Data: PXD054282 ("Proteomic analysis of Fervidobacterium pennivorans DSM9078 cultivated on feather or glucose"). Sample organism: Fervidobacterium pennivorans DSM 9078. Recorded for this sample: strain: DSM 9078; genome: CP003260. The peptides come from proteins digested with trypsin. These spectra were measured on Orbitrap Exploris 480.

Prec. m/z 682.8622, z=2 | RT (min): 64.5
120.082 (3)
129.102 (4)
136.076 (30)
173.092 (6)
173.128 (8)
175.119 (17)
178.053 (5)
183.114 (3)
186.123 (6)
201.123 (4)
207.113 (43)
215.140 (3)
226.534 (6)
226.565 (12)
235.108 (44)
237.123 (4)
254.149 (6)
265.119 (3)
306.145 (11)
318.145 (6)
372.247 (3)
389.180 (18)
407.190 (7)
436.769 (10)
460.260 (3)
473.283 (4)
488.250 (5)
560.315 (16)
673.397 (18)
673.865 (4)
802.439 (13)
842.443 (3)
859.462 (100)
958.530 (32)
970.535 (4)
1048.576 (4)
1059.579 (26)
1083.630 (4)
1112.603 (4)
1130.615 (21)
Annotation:
* 859.462 = y8+
* 235.108 = b2+
* 207.113 = a2+
* 958.530 = y9+
* 136.076 = imm(Y)
* 1059.579 = y10+
* 1130.615 = y11+
* 389.180 = b4-H2O+
* 673.397 = y6+
* 175.119 = y1+
* 560.315 = y5+
* 802.439 = y7+
* 306.145 = b3+
* 173.128 = int(TV-CO)
* 407.190 = b4+
* 173.092 = int(AT)
* 488.250 = b5-H2O+
* 201.123 = int(TV)
* 1112.603 = y11-H2O+
* 473.283 = y4+
* 842.443 = y8-NH3+
* 183.114 = int(TV-H2O)
Candidate sequences:
1. AYATVGEISNALR (confidence 99%)
Chemical formula: C59H97N17O20 | Explained intensity: 83% | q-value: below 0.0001 | Order not fixed by the main ion series: A1-Y2, N10-L12